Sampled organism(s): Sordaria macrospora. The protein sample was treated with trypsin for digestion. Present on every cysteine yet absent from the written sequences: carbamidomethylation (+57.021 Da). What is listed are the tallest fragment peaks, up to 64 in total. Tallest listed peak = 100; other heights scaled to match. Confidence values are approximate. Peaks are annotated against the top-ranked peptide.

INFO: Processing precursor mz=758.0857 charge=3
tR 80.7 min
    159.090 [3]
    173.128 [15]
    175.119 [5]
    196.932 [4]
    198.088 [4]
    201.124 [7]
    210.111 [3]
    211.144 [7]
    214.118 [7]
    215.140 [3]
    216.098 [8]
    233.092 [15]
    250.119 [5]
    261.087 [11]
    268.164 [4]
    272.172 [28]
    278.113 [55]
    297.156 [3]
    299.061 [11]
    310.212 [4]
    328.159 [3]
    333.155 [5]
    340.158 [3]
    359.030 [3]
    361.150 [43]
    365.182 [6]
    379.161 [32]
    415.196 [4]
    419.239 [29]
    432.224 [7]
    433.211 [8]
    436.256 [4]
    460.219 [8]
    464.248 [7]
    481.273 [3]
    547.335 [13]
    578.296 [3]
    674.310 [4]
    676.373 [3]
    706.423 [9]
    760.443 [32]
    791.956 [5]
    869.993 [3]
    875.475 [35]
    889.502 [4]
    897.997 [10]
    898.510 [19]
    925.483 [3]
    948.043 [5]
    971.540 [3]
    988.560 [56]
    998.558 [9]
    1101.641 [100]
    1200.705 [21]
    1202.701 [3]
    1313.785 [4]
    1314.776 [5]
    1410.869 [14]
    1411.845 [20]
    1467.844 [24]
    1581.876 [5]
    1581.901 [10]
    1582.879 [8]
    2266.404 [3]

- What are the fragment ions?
  y(1) = 175.119; y(2) = 272.172; y(3) = 419.239; y(4) = 547.335; y(6) = 760.443; y(7) = 875.475; y(8) = 988.560; y(9) = 1101.641; y(10) = 1200.705; y(11) = 1313.785; y(12) = 1410.869; y(13) = 1467.844; y(14) = 1581.901; y(17)(2+) = 897.997; b(2) = 278.113; b(3) = 379.161; y(8)-NH3 = 971.540; y(17)-NH3(2+) = 889.502; b(2)-NH3 = 261.087; b(3)-H2O = 361.150; b(4)-H2O = 460.219; b(7)-NH3 = 674.310; a(2) = 250.119; TV-CO internal = 173.128; NT-H2O internal = 198.088; TV internal = 201.124; PL internal = 211.144; VN internal = 214.118; NT internal = 216.098; GPL internal = 268.164; PLV internal = 310.212; GGVN internal = 328.159

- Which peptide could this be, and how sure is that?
  1. YNTVGGVNGPLVILDNVKFPR (confident, 99%)

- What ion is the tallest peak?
  That peak, m/z 1101.641, is y(9): the last 9 residues (ILDNVKFPR), charge 1+.

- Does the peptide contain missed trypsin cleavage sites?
  The count is 1, after K18.

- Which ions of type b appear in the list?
  b2 and b3.